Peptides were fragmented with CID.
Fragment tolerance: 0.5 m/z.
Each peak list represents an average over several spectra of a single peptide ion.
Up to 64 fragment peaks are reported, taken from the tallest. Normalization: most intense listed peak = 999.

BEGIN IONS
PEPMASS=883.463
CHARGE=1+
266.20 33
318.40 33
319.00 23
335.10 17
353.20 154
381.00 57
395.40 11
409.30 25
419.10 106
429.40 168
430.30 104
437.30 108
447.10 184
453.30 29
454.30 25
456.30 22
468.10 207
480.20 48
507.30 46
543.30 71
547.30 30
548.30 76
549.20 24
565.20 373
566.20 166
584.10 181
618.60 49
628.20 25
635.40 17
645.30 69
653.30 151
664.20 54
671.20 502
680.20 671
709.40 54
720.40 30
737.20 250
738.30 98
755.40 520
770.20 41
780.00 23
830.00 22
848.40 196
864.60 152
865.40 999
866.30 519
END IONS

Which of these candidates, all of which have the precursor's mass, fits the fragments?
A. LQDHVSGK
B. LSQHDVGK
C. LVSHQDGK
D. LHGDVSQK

Choice C (LVSHQDGK). Matched ions (b and y): 3 for A, 3 for B, 9 for C and 2 for D.

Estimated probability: 0.99
Peak labels: 419.10 [b4-H2O]; 447.10 [y4]; 565.20 [b5]; 584.10 [y5]; 671.20 [y6]; 680.20 [b6]; 737.20 [b7]; 738.30 [b7 M+1]; 865.40 [precursor-H2O]